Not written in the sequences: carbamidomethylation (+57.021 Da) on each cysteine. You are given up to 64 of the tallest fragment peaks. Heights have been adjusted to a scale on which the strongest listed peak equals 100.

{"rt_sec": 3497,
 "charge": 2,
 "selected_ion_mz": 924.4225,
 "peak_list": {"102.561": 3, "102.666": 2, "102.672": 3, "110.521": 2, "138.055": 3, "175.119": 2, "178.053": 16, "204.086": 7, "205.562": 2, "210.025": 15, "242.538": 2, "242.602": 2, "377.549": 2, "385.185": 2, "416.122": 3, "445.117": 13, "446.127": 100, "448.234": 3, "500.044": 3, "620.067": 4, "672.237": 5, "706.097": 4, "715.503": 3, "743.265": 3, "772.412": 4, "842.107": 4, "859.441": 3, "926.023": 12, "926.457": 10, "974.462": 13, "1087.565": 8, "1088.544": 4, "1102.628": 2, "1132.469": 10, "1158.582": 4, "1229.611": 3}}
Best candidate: ESCGGQAAIDSPNLCLR
Certainty: 99%
Modifications: only the fixed ones; Theoretical neutral mass: 1846.8302 Da; Precursor mass error: +0.1 ppm; Cleavages seen: 8 of 16; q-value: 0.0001; Protein: Transmembrane protein 190 (TMEM190, Q8WZ59); Taxon: Homo sapiens
Peaks accounted for:
175.119  y1+
416.122  b4-H2O+
448.234  y3+
672.237  b7-H2O+
743.265  b8-H2O+
772.412  y6+
859.441  y7+
974.462  y8+
1087.565  y9+
1158.582  y10+
1229.611  y11+

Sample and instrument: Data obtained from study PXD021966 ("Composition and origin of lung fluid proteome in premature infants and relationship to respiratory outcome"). The sample was prepared from Homo sapiens. Experimental condition: material: tracheal aspirate; clinical group: intubated premature infant with lung injury. Protein cleavage by trypsin. The spectra come from Q Exactive, and fragmentation was by HCD.